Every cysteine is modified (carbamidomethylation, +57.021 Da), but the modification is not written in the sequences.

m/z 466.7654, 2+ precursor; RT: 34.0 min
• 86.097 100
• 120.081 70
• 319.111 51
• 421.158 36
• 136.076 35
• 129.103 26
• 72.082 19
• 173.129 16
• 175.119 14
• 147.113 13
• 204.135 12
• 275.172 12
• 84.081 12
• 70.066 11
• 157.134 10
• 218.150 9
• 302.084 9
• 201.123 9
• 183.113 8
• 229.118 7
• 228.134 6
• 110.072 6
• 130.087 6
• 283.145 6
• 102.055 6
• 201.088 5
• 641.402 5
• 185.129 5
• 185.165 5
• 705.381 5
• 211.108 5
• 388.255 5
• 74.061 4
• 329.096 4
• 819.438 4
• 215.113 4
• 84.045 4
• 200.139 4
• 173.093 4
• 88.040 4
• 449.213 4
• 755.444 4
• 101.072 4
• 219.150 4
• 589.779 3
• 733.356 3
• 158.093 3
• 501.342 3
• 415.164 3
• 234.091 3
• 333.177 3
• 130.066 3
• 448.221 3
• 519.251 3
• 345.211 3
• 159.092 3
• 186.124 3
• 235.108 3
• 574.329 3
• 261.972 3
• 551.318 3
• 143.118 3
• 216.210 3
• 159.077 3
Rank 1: INGM[Oxidation]LIAGK
Confidence in the match: almost certain
Not ruled out: none
Theoretical neutral mass: 931.5161 Da | Intensity explained: 34% | Cleavages seen: 7 of 8 | Species: Ectocarpus siliculosus
Peak labels: immonium K-NH3 = 84.08, immonium L/I = 86.10, y1-H2O = 129.10, y1-NH3 = 130.09, y1 = 147.11, y2-H2O = 186.12, a2 = 200.14, y2 = 204.14, b2-NH3 = 211.11, b2 = 228.13, y3 = 275.17, y4 = 388.26, b4-NH3 = 415.16, y5 = 501.34, y7-CH4SO = 641.40, y8-CH4SO = 755.44, y8 = 819.44

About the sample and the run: The sample material stems from Ectocarpus siliculosus. Experimental condition: strain: Ec32; material: histones from isolated nuclei; extract: acid-extracted histones, SDS-PAGE gel band, protease digest. The digest was prepared with trypsin. Instrument: Q Exactive HF-X, HCD.